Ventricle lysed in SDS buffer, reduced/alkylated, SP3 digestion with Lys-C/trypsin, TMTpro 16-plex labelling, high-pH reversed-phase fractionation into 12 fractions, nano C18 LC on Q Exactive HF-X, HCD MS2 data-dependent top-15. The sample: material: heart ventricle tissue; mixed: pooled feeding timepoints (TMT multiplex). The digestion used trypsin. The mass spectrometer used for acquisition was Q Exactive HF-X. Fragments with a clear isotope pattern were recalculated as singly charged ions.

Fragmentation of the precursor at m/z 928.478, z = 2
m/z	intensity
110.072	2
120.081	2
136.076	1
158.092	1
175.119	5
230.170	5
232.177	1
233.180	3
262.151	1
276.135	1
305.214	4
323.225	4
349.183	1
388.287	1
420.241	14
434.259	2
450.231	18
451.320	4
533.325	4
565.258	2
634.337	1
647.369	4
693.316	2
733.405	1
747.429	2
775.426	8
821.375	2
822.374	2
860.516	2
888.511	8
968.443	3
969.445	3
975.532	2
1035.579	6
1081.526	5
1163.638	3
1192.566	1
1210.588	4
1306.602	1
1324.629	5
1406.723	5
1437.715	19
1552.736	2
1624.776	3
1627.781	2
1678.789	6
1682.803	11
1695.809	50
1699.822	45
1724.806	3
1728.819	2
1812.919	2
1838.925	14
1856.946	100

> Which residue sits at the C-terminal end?
Arginine [R].

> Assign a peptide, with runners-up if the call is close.
[TMTpro]-DLNQLFQQDTSSR, almost certain

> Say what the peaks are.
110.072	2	none
120.081	2	imm. F
136.076	1	none
158.092	1	y1-NH3
175.119	5	y1
230.170	5	none
232.177	1	none
233.180	3	none
262.151	1	y2
276.135	1	none
305.214	4	whole tag
323.225	4	none
349.183	1	y3
388.287	1	none
420.241	14	b1
434.259	2	none
450.231	18	y4
451.320	4	none
533.325	4	b2
565.258	2	y5
634.337	1	none
647.369	4	b3
693.316	2	y6
733.405	1	none
747.429	2	a4
775.426	8	b4
821.375	2	y7
822.374	2	y7 iso1
860.516	2	a5
888.511	8	b5
968.443	3	y8
969.445	3	none
975.532	2	none
1035.579	6	b6
1081.526	5	y9
1163.638	3	b7
1192.566	1	y10-NH3
1210.588	4	none
1306.602	1	y11-NH3
1324.629	5	none
1406.723	5	b9
1437.715	19	none
1552.736	2	none
1624.776	3	none
1627.781	2	none
1678.789	6	none
1682.803	11	none
1695.809	50	none
1699.822	45	none
1724.806	3	none
1728.819	2	none
1812.919	2	none
1838.925	14	none
1856.946	100	none

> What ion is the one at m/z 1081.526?
It is y9 at m/z 1081.526: the last 9 residues (LFQQDTSSR), charge 1+.

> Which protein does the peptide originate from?
ELKS/Rab6-interacting/CAST family member 1 (ERC1, A0A9F2R2M3), residues 241 to 253.